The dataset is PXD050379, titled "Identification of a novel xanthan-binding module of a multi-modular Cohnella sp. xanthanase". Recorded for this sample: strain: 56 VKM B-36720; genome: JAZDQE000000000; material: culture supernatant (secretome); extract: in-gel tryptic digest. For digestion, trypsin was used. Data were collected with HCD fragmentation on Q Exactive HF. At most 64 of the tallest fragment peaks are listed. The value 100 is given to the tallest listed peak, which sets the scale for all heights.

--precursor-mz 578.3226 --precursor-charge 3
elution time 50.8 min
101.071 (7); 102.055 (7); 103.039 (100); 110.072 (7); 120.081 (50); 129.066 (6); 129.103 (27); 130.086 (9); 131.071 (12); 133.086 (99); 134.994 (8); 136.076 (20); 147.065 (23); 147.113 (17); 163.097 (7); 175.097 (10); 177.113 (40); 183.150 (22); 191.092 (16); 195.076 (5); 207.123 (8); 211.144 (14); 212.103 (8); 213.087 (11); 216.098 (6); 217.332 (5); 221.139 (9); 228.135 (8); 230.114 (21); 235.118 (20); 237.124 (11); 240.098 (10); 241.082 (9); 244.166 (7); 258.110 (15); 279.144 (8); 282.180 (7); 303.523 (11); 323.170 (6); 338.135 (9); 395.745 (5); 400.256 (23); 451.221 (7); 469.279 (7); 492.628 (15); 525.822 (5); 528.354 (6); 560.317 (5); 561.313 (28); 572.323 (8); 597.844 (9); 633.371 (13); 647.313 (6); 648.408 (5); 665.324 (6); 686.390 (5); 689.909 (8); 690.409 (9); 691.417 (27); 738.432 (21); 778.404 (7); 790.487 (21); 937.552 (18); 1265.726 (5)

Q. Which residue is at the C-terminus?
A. K, lysine.

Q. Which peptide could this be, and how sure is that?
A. QEPLAGSLFVYKPGVK
Posterior probability: 90%
Competing matches: -

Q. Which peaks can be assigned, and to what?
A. 120.08 [imm F] | 129.10 [y1-H2O] | 691.42 [y6] | 400.26 [y4] | 738.43 [y14^2+] | 230.11 [a2] | 790.49 [y7] | 136.08 [imm Y] | 937.55 [y8] | 147.11 [y1] | 492.63 [y14^3+] | 258.11 [b2] | 633.37 [y12^2+] | 240.10 [b2-H2O] | 338.14 [b3-NH3] | 130.09 [y1-NH3] | 690.41 [y13^2+ M+1] | 241.08 [b2-NH3] | 597.84 [y11^2+] | 572.32 [prec-H2O^3+] | 689.91 [y13^2+] | 101.07 [a1] | 282.18 [int. PLA] | 102.06 [imm E] | 469.28 [y8^2+] | 451.22 [b4-NH3] | 778.40 [b8-H2O] | 528.35 [y5] | 216.10 [int. AGS] | 665.32 [b7-H2O] | 395.75 [y7^2+] | 525.82 [y9^2+] | 1265.73 [y12]